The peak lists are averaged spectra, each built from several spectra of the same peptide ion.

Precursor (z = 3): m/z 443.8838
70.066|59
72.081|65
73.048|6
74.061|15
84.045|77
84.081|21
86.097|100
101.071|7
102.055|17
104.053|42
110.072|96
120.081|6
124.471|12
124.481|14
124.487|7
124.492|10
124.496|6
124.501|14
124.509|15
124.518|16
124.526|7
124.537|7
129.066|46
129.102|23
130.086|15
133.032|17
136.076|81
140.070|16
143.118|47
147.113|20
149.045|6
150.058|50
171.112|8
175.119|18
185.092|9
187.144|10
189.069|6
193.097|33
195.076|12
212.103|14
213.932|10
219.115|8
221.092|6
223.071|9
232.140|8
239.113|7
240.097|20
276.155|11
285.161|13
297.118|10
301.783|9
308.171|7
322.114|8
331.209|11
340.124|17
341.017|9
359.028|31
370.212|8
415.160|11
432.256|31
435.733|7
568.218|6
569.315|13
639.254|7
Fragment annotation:
m/z 72.081: immonium V
m/z 74.061: immonium T
m/z 84.045: a(1)
m/z 86.097: immonium L/I
m/z 101.071: immonium Q
m/z 104.053: immonium M
m/z 110.072: immonium H
m/z 136.076: immonium Y
m/z 143.118: internal GL-CO
m/z 171.112: internal GL
m/z 175.119: y(1)
m/z 189.069: internal MG
m/z 193.097: internal GY-CO
m/z 212.103: a(2)
m/z 221.092: internal GY
m/z 223.071: b(2)-NH3
m/z 232.140: y(2)
m/z 239.113: internal HT
m/z 240.097: b(2)
m/z 276.155: y(5)-H2O++
m/z 285.161: y(5)++
m/z 297.118: b(3)
m/z 308.171: internal GLH
m/z 331.209: y(3)
m/z 370.212: y(7)++
m/z 432.256: y(4)
m/z 435.733: y(8)++
m/z 569.315: y(5)
Sequence: E[-18.0106]QGYMGLHTVGR
Conf.: confident, 99%
Alternative assignments: none in contention
Modified residues: cyclisation to pyroglutamate on E1
Formula: C57H88N18O17S
Monoisotopic mass: 1328.6296 Da
Source protein: Peptidase B (pepB, P37095)

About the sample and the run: The sample was taken from Escherichia coli. The spectra were recorded with HCD fragmentation.